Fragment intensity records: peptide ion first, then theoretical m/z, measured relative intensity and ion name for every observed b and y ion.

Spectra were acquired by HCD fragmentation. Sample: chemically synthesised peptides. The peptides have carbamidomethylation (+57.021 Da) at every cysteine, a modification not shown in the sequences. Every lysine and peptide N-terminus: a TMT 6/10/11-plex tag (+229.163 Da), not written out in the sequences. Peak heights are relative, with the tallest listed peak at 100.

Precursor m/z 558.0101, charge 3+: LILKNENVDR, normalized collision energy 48
175.119, 100 y1
290.146, 6 y2
343.254, 56 b1
389.214, 5 y3
456.338, 36 b2
463.844, 16 b4++
503.257, 15 y4
520.865, 14 b5++
552.304, 2 y7++
569.422, 14 b3
585.387, 11 b6++
608.846, 3 y8++
632.300, 4 y5
642.408, 7 b7++
665.388, 3 y9++
746.343, 6 y6

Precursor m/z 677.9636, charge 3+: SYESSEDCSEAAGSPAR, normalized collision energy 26
175.119, 11 y1
343.209, 39 y3
430.241, 15 y4
480.266, 29 b2
487.262, 100 y5
558.299, 74 y6
609.308, 27 b3
629.337, 74 y7
696.340, 27 b4
758.379, 38 y8
783.372, 16 b5
845.411, 50 y9
912.415, 18 b6
1005.442, 21 y10
1120.469, 25 y11

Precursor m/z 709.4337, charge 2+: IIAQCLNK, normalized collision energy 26
343.254, 96 b1
376.276, 40 y1
456.338, 67 b2
490.319, 26 y2
527.375, 43 b3
603.403, 18 y3
655.434, 29 b4
763.433, 39 y4
815.465, 15 b5
891.492, 38 y5
928.549, 16 b6
962.529, 78 y6
1042.592, 17 b7
1075.613, 100 y7